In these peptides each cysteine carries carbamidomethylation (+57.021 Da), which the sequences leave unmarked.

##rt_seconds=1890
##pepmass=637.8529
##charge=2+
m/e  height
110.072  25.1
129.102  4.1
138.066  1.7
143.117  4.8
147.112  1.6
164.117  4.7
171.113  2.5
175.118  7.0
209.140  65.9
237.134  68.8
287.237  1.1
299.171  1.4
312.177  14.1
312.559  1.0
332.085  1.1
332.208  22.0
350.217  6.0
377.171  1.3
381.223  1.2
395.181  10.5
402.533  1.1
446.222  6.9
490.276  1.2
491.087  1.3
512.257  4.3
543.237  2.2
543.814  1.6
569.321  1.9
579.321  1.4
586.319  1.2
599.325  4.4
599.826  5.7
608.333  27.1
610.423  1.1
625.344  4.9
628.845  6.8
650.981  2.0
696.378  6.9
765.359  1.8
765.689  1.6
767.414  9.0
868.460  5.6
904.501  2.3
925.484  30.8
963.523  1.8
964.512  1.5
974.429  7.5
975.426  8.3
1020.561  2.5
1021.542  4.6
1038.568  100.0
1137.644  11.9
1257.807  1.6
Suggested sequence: HVLGTAALAEHR (99%)
Chemical formula: C55H91N19O16
Precursor mass error: +1.7 ppm
From protein: Sialidase-4 (NEU4, Q8WWR8)
Protein's organism: Homo sapiens
Order not shown by the fragments: A9-E10
Explained peaks: 110.072 imm(H), 143.117 internal-LG-CO, 171.113 internal-LG, 175.118 y1, 209.140 a2, 237.134 b2, 312.177 y2, 332.208 b3-H2O, 350.217 b3, 490.276 b5-H2O, 512.257 y4, 569.321 y11(2+), 579.321 b6, 625.344 y5, 628.845 p-H2O(2+), 696.378 y6, 767.414 y7, 868.460 y8, 925.484 y9, 963.523 b10, 1020.561 y10-H2O, 1021.542 y10-NH3, 1038.568 y10, 1137.644 y11

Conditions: The sample material stems from Homo sapiens. Fragmentation type: HCD.